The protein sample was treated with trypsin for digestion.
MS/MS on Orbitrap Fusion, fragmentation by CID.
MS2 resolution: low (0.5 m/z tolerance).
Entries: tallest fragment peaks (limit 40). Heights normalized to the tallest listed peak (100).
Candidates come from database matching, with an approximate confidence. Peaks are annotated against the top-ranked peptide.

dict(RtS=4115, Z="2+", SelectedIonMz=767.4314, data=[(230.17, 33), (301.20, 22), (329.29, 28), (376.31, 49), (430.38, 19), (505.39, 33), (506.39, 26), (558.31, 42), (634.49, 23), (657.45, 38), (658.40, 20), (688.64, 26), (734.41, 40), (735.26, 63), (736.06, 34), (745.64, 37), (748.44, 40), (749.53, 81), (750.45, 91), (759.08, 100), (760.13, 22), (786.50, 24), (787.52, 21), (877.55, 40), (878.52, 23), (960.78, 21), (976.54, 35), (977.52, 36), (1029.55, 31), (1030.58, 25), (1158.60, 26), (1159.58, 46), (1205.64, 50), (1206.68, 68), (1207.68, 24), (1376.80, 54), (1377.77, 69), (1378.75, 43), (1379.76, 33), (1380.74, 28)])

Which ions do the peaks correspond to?
376.31 is y1+ +K[TMT6plex], 505.39 is y2+ +E, 634.49 is y3+ +E, 748.44 is y4+ +N, 877.55 is y5+ +E, 976.54 is y6+ +V, 1205.64 is y8+ +TQ, 329.29 is b1+ +[TMT6plex]-V, 430.38 is b2+ +T, 558.31 is b3+ +Q, 657.45 is b4+ +V, 786.50 is b5+ +E, 1029.55 is b7+ +NE, 1158.60 is b8+ +E, 301.20 is a1+, 658.40 is b4+ 13C, 878.52 is y5+ 13C, 1030.58 is b7+ 13C

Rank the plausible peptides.
* [TMT6plex]-VTQVENEEK[TMT6plex], firm